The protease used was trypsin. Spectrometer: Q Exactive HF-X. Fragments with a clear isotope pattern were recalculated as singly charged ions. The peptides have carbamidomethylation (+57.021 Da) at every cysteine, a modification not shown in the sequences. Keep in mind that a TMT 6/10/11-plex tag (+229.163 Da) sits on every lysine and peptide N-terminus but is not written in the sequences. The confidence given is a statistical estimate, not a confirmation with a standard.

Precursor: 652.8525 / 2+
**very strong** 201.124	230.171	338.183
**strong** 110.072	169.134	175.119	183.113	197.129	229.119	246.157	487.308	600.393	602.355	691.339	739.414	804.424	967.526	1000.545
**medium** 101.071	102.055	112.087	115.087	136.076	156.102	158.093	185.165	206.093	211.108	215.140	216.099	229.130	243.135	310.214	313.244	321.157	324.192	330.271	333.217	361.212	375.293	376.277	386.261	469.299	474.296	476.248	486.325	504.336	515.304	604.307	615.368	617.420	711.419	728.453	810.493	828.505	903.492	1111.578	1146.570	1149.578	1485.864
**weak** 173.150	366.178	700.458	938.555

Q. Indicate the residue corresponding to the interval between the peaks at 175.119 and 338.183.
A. The residue mass of tyrosine (Y) is 163.063, which matches the gap of 163.064.

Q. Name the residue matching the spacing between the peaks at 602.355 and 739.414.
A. Gap 137.059: histidine (H), residue mass 137.059.

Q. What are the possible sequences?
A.
* MLQHIDYR	0.99

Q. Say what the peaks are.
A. 101.071 immonium Q; 110.072 immonium H; 112.087 immonium R-NH3; 136.076 immonium Y; 158.093 y1-NH3; 175.119 y1; 230.171 tag ion; 321.157 y2-NH3; 333.217 a1; 338.183 y2; 361.212 b1; 366.178 internal-HID; 474.296 b2; 602.355 b3; 711.419 a4; 739.414 b4; 967.526 b6

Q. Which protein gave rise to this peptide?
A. Small nuclear ribonucleoprotein-associated proteins B and B' (SNRPB, P14678), residues 9 to 16; number of other genes with the same peptide: 1.

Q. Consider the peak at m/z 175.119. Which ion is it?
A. m/z 175.119 represents y1, namely the last residue (R), charge 1+.

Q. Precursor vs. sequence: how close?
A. The mass error is -0.4 ppm, as the calculated m/z is 652.8528.